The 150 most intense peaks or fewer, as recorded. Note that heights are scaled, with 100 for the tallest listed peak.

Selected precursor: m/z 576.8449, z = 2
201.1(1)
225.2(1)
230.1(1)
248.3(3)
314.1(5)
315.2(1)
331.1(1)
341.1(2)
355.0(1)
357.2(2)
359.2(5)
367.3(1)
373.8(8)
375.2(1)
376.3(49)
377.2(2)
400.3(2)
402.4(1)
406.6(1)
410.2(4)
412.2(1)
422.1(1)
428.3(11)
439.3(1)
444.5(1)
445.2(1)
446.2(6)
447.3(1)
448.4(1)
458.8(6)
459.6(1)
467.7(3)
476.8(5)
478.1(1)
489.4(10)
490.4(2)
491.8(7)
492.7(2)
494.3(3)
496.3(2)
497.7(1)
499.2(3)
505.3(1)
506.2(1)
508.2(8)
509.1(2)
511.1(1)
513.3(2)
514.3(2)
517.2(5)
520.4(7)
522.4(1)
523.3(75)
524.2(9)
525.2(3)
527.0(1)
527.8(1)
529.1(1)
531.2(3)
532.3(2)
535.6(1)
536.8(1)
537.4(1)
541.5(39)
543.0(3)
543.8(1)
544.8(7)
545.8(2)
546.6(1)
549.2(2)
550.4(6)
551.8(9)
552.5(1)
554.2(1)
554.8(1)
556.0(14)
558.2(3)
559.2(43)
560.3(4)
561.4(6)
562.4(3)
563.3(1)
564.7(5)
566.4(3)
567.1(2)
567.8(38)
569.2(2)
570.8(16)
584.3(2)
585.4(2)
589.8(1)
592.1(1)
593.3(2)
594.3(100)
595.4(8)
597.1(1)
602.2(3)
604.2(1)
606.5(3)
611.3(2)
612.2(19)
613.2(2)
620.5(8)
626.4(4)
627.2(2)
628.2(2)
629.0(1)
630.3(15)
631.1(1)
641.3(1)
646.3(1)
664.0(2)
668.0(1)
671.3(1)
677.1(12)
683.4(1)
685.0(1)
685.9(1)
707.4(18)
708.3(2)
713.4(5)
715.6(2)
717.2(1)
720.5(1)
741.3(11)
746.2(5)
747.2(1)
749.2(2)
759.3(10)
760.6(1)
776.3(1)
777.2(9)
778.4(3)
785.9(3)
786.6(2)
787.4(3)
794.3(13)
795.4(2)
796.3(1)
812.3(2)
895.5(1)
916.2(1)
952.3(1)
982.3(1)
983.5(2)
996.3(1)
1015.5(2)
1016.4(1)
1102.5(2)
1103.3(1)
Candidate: ISGTSIAFK[+229.1629]
Match probability: 0.99
Next best: none found
Elemental formula: C50[13C]4H90N11[15N]O15
Calculated mass: 1151.6753 Da
Mass error: -0.1 ppm
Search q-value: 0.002
Measured neutral mass: 1151.675 Da
Labelled peaks: b4-18 (341.1), y1 (376.3), y1 iso1 (377.2), b5 (446.2), b5 iso1 (447.3), y7^2+ (476.8), y8^2+ (520.4), y2 (523.3), y2 iso1 (524.2), a6 (531.2), b6 (559.2), b6 iso1 (560.3), precursor-18^2+ (567.8), y3 (594.3), y3 iso1 (595.4), a7 (602.2), b7-18 (612.2), b7-18 iso1 (613.2), b7 (630.3), b7 iso1 (631.1), y4 (707.4), y4 iso1 (708.3), b8-18 (759.3), y5 (794.3), y5 iso1 (795.4)

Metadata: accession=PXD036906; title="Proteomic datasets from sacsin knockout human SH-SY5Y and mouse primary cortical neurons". Material from Mus musculus was analysed. Digestion protease: trypsin. Frag. method: CID. Fragments were measured at unit resolution, so match them within 0.5 m/z.